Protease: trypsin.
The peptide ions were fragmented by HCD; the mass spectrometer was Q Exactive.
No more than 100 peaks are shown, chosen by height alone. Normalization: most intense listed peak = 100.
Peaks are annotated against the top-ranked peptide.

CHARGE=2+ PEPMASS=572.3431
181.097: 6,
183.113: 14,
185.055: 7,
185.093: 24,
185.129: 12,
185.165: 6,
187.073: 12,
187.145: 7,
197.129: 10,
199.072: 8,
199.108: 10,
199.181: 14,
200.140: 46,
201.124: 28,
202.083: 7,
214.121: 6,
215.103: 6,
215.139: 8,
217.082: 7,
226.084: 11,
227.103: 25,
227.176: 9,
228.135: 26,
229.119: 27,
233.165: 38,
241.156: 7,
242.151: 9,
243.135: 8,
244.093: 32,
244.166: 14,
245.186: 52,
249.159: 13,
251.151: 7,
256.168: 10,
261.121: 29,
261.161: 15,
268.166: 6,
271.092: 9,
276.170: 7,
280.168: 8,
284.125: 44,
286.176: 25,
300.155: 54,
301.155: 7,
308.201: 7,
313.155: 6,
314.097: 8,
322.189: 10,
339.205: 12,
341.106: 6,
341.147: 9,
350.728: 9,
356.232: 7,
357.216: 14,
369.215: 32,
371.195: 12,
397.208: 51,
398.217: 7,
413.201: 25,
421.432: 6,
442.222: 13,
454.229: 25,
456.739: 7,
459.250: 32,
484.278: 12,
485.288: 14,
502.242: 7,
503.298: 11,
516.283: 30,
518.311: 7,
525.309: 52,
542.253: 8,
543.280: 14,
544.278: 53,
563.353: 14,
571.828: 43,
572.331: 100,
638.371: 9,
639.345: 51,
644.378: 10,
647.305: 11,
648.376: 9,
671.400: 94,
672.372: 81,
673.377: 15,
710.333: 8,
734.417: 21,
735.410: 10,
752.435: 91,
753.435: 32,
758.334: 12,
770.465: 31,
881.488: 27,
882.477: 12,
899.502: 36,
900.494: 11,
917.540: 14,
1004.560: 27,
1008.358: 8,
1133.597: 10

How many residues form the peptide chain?
Peptide length = 10 residues.

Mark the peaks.
245.186 y2; 228.135 b2; 356.232 b3; 639.345 b6; 752.435 b7; 899.502 b8; 227.176 y2-H2O; 339.205 b3-NH3; 734.417 b7-H2O; 735.410 b7-NH3; 881.488 b8-H2O; 882.477 b8-NH3; 200.140 a2; 284.125 internal PEG; 300.155 internal EGI; 397.208 internal PEGI; 544.278 internal PEGIF; 753.435 b7 13C

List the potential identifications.
NLKPEGIFLL, 98%